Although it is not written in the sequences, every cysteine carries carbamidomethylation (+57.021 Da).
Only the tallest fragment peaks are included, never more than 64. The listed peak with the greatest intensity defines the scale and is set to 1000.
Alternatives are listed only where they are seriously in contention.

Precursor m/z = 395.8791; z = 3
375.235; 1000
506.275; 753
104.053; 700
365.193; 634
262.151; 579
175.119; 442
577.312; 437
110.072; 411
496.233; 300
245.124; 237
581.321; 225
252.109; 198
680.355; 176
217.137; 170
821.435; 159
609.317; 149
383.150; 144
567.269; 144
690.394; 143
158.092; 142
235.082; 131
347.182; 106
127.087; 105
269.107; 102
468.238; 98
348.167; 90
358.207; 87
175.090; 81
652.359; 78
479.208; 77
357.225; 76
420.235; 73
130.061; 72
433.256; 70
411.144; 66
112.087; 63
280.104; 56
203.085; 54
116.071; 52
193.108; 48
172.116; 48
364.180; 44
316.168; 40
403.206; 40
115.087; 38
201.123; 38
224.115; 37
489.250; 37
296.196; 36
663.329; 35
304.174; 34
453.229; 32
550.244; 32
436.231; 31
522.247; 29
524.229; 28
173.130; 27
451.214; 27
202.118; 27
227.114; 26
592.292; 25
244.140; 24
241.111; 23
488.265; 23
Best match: LNHMLAMLSR, 0.99
Modified residues: none | Elemental formula: C50H88N16O13S2 | Share of listed intensity explained: 85% | Cleavages seen: 7 of 9 | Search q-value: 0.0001 | From protein: Protein FAM83D (FAM83D, Q9H4H8) | Residues: 542-551 | Neutral mass: 1184.615 Da
Marked peaks:
ion	m/z
y1+	175.119
y2+	262.151
y3+	375.235
y4+	506.275
y5+	577.312
y6+	690.394
y7+	821.435
b3+	365.193
b4+	496.233
b5+	609.317
b6+	680.355
y1-NH3+	158.092
y2-H2O+	244.140
y2-NH3+	245.124
y3-H2O+	357.225
y3-NH3+	358.207
y4-H2O+	488.265
y4-NH3+	489.250
b3-H2O+	347.182
b3-NH3+	348.167
b4-NH3+	479.208
b5-NH3+	592.292
b6-NH3+	663.329
a4+	468.238
a5+	581.321
a6+	652.359
internal LS-CO	173.130
internal AM-CO	175.090
internal LS	201.123
internal AM	203.085
internal NH-CO	224.115
internal HM-CO	241.111
internal NH	252.109
internal HM	269.107
internal MLA	316.168
internal NHM	383.150
internal HMLA	453.229
immonium M	104.053
immonium H	110.072
immonium R-NH3	112.087

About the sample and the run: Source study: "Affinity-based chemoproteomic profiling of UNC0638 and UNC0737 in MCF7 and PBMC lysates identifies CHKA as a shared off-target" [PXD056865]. The origin of the sample is Homo sapiens. Protease: trypsin. Spectra from Q Exactive. The software merged each recognised isotope cluster into one peak at charge 1.